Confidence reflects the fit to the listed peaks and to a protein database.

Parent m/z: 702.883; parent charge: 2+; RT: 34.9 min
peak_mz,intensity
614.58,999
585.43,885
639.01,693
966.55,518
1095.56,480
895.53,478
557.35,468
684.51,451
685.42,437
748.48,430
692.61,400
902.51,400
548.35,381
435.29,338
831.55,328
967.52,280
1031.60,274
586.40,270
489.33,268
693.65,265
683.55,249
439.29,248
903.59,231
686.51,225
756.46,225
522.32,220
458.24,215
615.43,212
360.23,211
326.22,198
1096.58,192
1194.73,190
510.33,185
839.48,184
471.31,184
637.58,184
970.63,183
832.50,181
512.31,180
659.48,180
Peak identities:
435.29,y(3)
548.35,y(4)
748.48,y(6)
895.53,y(7)
966.55,y(8)
1095.56,y(9)
1194.73,y(10)
439.29,b(4)
510.33,b(5)
756.46,b(7)
970.63,b(9)
637.58,y(11)-H2O 2+
839.48,b(8)-H2O
967.52,y(8) iso1
1096.58,y(9) iso1
Suggested sequence: LPVEAM(ox)VTILM(ox)R (confidence 99%)
Mods: oxidation on M6 and oxidation on M11; Formula: C61H109N15O18S2; Monoisotopic mass: 1403.7516 Da; Source protein: ATPase WRNIP1 (WRNIP1, Q96S55); Protein positions: 380-391; Protein's organism: Homo sapiens

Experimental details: The biological material was derived from Homo sapiens. Conditions of this sample: strain: HEK293T; material: cells; extract: anti-HA immunoprecipitate. Protease: trypsin. The spectra come from LTQ Orbitrap Elite, and fragmentation was by CID. Fragment masses are of low resolution, good to about 0.5 m/z.